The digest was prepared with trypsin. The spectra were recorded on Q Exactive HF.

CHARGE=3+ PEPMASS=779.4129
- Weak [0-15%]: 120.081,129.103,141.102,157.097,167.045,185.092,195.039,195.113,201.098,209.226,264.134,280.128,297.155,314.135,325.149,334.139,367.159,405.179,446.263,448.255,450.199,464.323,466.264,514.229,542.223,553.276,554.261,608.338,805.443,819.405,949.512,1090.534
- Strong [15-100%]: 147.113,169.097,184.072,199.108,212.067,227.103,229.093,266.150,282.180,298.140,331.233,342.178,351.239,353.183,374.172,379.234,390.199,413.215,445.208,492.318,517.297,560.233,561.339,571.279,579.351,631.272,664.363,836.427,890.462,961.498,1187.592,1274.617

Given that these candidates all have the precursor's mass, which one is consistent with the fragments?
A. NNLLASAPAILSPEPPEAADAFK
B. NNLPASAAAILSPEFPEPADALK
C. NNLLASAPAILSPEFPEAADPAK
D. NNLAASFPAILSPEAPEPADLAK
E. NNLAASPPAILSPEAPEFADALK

Candidate E. Counting the matched b and y ions gives 3 for A, 7 for B, 3 for C, 8 for D and 16 for E.

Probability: 0.99
Interpreted peaks: imm F = 120.081 | y1-H2O = 129.103 | internal PA-CO = 141.102 | y1 = 147.113 | internal SP-CO = 157.097 | internal PA = 169.097 | internal SP = 185.092 | internal PP = 195.113 | internal PE-CO = 199.108 | a2 = 201.098 | b2-NH3 = 212.067 | internal PE = 227.103 | b2 = 229.093 | internal PPA = 266.150 | internal PEA-H2O = 280.128 | internal PAI = 282.180 | internal PEA = 298.140 | internal SPE = 314.135 | b3-NH3 = 325.149 | y3 = 331.233 | internal FAD = 334.139 | b3 = 342.178 | internal ASPP = 353.183 | internal PEF = 374.172 | internal PPAI = 379.234 | internal FADA = 405.179 | b4 = 413.215 | internal APEF = 445.208 | y4 = 446.263 | internal PPAIL = 492.318 | y5 = 517.297 | b6-H2O = 553.276 | b6-NH3 = 554.261 | internal PEFAD = 560.233 | b6 = 571.279 | internal PPAILS = 579.351 | internal PEFADA = 631.272 | y6 = 664.363 | b9-NH3 = 819.405 | b9 = 836.427 | y8 = 890.462 | b10 = 949.512 | y9 = 961.498 | y10 = 1090.534 | y11 = 1187.592 | y12 = 1274.617